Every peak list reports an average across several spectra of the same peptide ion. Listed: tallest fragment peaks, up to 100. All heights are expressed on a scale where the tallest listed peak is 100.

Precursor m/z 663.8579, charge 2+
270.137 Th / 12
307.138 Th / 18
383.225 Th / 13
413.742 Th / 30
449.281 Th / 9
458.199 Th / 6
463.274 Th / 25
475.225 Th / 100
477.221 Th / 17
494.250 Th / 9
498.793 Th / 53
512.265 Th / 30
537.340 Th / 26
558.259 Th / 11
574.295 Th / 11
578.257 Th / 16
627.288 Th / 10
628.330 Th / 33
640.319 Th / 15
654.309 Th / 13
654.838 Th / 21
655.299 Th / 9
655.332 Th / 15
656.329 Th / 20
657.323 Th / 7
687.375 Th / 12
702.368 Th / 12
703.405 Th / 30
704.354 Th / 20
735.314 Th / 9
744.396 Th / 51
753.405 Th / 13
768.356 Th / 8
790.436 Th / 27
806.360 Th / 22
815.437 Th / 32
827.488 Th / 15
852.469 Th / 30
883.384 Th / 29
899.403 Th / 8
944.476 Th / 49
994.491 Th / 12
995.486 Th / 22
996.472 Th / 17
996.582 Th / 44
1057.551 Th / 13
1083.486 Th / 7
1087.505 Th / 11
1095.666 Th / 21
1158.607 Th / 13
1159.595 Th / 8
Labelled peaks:
b3: 270.137
y2: 307.138
b4: 383.225
y4-NH3: 458.199
y4: 475.225
b5-H2O: 494.250
b5: 512.265
y5: 574.295
y12^2+: 628.330
b7: 640.319
precursor-H2O^2+: 654.838
precursor-NH3^2+: 655.332
y6: 687.375
y7: 744.396
b8: 753.405
y8: 815.437
b9: 852.469
y9: 944.476
y10: 1057.551
y11: 1158.607
y11 isotope: 1159.595
Peptide candidates: {"APTIEAGLVPAC[Carbamidomethyl]K": "confident"}
Formula: C58H99N15O18S
Calculated mass: 1325.7013 Da
Matched intensity: 47%
Source protein: Tocopherol cyclase, chloroplastic (SXD1, Q94FY8)
Protein's organism: Zea mays
Order taken from the database: P10-A11, C12-K13

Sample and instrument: The origin of the sample is Zea mays. Fragmentation = CID.